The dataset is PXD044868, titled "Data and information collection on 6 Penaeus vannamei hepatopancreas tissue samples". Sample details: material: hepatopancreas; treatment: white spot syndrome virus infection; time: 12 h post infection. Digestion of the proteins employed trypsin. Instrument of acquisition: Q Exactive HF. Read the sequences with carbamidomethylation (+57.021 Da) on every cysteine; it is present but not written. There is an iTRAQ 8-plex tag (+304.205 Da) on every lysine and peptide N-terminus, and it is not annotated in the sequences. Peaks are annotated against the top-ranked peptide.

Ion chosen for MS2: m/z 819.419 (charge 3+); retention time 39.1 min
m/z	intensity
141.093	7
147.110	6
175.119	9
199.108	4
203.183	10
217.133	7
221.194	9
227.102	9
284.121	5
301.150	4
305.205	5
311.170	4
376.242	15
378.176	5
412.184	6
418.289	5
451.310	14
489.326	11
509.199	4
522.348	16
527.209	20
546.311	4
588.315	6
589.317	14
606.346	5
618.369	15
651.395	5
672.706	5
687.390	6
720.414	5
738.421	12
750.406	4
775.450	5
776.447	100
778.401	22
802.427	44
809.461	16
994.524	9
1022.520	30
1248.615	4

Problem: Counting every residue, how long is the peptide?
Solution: The peptide is 17 residues long.

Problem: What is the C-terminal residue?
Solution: The residue is lysine (K).

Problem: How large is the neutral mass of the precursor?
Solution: 2455.235 Da, obtained as 3 × (m/z − 1.00728).

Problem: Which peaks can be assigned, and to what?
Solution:
284.121 → int(PEG)
376.242 → b1
451.310 → y1
489.326 → b2
522.348 → y2
618.369 → b3
651.395 → y3
720.414 → y4-H2O
738.421 → y4
750.406 → a4
778.401 → b4
809.461 → y5
994.524 → a6
1022.520 → b6
1248.615 → b8

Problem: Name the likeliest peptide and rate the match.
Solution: AIECPFPEGQDVASEAK
How sure: 0.99

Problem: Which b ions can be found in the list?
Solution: b1, b2, b3, b4, b6 and b8.

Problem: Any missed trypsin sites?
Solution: None.